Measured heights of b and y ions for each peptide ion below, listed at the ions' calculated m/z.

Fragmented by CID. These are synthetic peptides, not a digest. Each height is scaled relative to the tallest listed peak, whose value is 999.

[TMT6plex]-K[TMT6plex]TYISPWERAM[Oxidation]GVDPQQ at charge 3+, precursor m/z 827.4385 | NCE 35
[372.188, 109] (y3)
[426.273, 43] (b3(2+))
[482.815, 33] (b4(2+))
[487.215, 22] (y4)
[526.331, 43] (b5(2+))
[587.428, 11] (b1)
[643.305, 11] (y6)
[667.897, 11] (b7(2+))
[688.476, 22] (b2)
[715.330, 22] (y12(2+))
[732.419, 43] (b8(2+))
[790.340, 22] (y7)
[810.469, 54] (b9(2+))
[845.988, 22] (b10(2+))
[851.539, 11] (b3)
[919.505, 43] (b11(2+))
[948.016, 33] (b12(2+))
[964.623, 22] (b4)
[997.550, 196] (b13(2+))
[1051.655, 33] (b5)
[1055.064, 999] (b14(2+))
[1103.590, 33] (b15(2+))
[1167.620, 206] (b16(2+))
[1429.653, 11] (y12)

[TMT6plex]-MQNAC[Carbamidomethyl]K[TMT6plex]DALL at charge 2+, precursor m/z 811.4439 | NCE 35
[361.211, 30] (b1)
[489.269, 30] (b2)
[567.313, 10] (y8(2+))
[596.323, 60] (b6(2+))
[603.312, 40] (b3)
[631.342, 20] (y9(2+))
[653.836, 999] (b7(2+))
[674.349, 120] (b4)
[689.355, 440] (b8(2+))
[745.897, 519] (b9(2+))
[788.508, 130] (y5)
[834.380, 10] (b5)
[948.539, 40] (y6)
[1019.576, 30] (y7)
[1133.619, 40] (y8)
[1261.677, 40] (y9)

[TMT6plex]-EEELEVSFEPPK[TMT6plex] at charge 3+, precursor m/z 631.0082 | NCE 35
[237.168, 60] (y2(2+))
[285.694, 539] (y3(2+))
[350.216, 30] (y4(2+))
[376.276, 70] (y1)
[423.750, 20] (y5(2+))
[467.266, 20] (y6(2+))
[473.328, 160] (y2)
[516.800, 20] (y7(2+))
[570.381, 999] (y3)
[581.321, 10] (y8(2+))
[617.298, 80] (b3)
[699.424, 130] (y4)
[702.385, 20] (y10(2+))
[730.382, 30] (b4)
[766.906, 20] (y11(2+))
[846.492, 60] (y5)
[859.425, 120] (b5)
[958.493, 230] (b6)
[1045.525, 110] (b7)
[1192.594, 30] (b8)
[1321.636, 190] (b9)